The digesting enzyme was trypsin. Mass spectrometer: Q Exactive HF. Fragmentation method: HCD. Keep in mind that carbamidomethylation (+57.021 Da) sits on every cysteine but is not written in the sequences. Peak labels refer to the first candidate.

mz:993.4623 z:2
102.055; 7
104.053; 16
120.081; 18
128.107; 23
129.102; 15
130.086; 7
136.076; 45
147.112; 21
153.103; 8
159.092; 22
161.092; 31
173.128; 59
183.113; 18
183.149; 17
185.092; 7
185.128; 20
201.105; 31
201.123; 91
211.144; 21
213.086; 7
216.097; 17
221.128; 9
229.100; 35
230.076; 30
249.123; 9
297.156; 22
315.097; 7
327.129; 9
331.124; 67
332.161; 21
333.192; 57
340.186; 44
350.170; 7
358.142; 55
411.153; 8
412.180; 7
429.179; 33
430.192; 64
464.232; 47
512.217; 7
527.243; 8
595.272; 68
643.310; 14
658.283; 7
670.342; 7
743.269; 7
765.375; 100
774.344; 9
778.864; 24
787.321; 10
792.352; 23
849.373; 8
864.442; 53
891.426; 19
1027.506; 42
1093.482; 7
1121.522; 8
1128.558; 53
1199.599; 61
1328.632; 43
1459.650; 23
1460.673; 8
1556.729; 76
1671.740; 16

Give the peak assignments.
ion	m/z
y1+	147.112
y2+	333.192
y3+	464.232
y4+	595.272
y6+	765.375
y7+	864.442
y8+	1027.506
y9+	1128.558
y10+	1199.599
y11+	1328.632
y12+	1459.650
y13+	1556.729
y13++	778.864
y14+	1671.740
b2+	201.123
b4+	430.192
b5+	527.243
b6+	658.283
b7+	787.321
y1-H2O+	129.102
y1-NH3+	130.086
b2-H2O+	183.113
b3-H2O+	297.156
b4-H2O+	412.180
a2+	173.128
internal-DP-CO	185.092
internal-PM-CO	201.105
internal-DP	213.086
internal-TN	216.097
internal-PM	229.100
internal-ND	230.076
internal-NDP	327.129
internal-TND	331.124
internal-PME	358.142
internal-PMEA	429.179
immonium E	102.055
immonium M	104.053
immonium Y	136.076
immonium W	159.092

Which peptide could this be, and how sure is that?
#1 VTNDPMEATYVGIMMWK (secure, 99%)

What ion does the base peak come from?
The annotation at m/z 765.375 is y6+, which stands for the last 6 residues (GIMMWK), charge 1+.